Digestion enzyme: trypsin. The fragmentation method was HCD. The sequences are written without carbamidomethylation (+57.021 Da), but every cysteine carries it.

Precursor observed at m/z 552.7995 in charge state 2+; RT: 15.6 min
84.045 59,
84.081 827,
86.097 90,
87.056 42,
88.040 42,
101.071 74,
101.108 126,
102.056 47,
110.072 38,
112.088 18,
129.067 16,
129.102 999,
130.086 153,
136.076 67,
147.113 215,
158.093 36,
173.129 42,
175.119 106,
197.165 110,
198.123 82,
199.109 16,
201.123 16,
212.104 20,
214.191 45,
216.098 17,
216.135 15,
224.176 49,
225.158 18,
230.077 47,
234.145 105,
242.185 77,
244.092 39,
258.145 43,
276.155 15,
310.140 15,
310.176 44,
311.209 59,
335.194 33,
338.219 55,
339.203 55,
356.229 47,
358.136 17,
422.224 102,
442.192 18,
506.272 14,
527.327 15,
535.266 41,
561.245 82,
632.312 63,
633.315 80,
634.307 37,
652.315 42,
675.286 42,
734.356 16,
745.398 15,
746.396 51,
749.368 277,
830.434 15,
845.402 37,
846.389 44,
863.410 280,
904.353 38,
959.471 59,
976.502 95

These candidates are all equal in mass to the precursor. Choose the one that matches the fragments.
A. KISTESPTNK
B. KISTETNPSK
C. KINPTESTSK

The answer is KINPTESTSK, option C.

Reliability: 99%
Fragment assignments: 129.10 -> y1-H2O, 84.08 -> imm. K-NH3, 863.41 -> y8, 749.37 -> y7, 147.11 -> y1, 130.09 -> y1-NH3, 101.11 -> a1, 234.15 -> y2, 422.22 -> y4, 976.50 -> y9, 86.10 -> imm. L/I, 242.19 -> b2, 959.47 -> y9-NH3, 84.05 -> imm. E-H2O, 339.20 -> b3-NH3, 338.22 -> b3-H2O, 224.18 -> b2-H2O, 102.06 -> imm. E, 356.23 -> b3, 214.19 -> a2, 846.39 -> y8-NH3, 87.06 -> imm. N, 652.32 -> y6, 845.40 -> y8-H2O, 634.31 -> y6-H2O, 335.19 -> y3, 225.16 -> b2-NH3, 442.19 -> internal NPTE, 216.14 -> y2-H2O